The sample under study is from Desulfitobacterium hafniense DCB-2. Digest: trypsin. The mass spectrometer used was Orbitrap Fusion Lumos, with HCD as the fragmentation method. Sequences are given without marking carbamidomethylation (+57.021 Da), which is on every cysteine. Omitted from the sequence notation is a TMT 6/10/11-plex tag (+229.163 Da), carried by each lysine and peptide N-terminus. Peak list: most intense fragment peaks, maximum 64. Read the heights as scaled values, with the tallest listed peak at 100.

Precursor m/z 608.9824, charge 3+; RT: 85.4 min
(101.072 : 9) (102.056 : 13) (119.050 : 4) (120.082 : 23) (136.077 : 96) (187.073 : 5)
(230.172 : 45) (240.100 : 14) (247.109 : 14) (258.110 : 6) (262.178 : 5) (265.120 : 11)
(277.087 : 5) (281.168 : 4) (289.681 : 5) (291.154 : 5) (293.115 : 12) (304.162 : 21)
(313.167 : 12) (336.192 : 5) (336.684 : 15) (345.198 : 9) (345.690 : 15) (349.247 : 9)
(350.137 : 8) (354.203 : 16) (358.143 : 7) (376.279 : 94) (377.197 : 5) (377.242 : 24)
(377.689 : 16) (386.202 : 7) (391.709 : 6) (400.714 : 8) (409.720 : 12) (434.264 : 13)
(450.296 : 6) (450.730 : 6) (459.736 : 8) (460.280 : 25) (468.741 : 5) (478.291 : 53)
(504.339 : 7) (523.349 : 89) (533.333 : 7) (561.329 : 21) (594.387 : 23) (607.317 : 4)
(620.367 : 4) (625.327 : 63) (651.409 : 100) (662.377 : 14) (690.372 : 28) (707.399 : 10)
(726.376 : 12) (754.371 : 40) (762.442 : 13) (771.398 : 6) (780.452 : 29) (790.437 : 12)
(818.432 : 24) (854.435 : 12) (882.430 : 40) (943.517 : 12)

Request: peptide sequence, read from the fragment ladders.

The precursor's neutral mass is 1823.925 Da, given m/z 608.9824 and charge 3+.

y ladder, starting at 19.018 for water plus a proton, read from the C-terminus:
y1 376.279: +357.261 = K(+229.16)
y2 523.349: +147.070 = F
y3 594.387: +71.038 = A
y4 651.409: +57.022 = G
y5 780.452: +129.043 = E
y6 943.517: +163.065 = Y
Last y -> MH+ (whole peptide): 881.42 = residues not identified by this step

Reading from the N-terminal end, the b series starts at a proton (1.007):
b1 377.242: +376.235 = F with the terminal +229.16
b2 478.291: +101.049 = T
b3 625.327: +147.036 = M(+15.99)
b4 754.371: +129.044 = E
b5 882.430: +128.059 = Q

Peptide matched to the spectrum: FTM[Oxidation]EQYEGAFK, computed mass 1823.917 Da.

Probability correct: 99%
Ion assignments: y1 (376.279) | y2 (523.349) | y2^2 (262.178) | y3 (594.387) | y4 (651.409) | y5 (780.452) | y6 (943.517) | b1 (377.242) | b2 (478.291) | b3 (625.327) | b4 (754.371) | b5 (882.430) | y5-18 (762.442) | b2-18 (460.280) | b3-64 (561.329) | b3-18 (607.317) | b4-64 (690.372) | b5-64 (818.432) | a1 (349.247) | a2 (450.296) | a4 (726.376) | a5 (854.435) | internal-EG (187.073) | internal-EQ-18 (240.100) | internal-EQ (258.110) | internal-YE-28 (265.120) | internal-M[Oxidation]E (277.087) | internal-YE (293.115) | internal-YEG (350.137) | imm Q (101.072) | imm E (102.056) | imm F (120.082) | imm Y (136.077) | cleaved tag (230.172)